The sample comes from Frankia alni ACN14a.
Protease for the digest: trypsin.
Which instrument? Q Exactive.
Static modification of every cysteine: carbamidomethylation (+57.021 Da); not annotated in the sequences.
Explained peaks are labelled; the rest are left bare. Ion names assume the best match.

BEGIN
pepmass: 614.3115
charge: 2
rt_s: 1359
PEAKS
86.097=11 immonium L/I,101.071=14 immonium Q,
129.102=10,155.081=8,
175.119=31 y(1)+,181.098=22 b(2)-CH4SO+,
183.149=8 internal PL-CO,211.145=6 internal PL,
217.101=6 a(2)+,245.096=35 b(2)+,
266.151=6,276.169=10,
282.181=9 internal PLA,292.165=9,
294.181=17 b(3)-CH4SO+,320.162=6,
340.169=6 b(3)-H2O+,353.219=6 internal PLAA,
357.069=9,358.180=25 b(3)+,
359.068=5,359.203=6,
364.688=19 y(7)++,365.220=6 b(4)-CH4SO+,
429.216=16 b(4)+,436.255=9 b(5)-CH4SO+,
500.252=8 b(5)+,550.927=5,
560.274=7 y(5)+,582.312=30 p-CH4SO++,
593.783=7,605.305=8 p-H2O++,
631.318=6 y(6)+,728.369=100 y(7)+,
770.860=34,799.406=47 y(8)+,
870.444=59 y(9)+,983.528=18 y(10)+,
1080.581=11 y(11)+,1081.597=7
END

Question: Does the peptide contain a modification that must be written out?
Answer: Yes. To be listed: oxidation on M1.

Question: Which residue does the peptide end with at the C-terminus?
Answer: R (arginine).

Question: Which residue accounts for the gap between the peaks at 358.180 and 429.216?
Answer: The gap amounts to 71.036; the matching residue is alanine (A) at residue mass 71.037.

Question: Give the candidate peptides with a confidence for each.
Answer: M[+15.9949]PLAAPAAQADR (0.99)

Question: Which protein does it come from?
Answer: Cytochrome bc1 complex cytochrome c subunit (qcrC, Q0RFJ2), residues 138 to 149.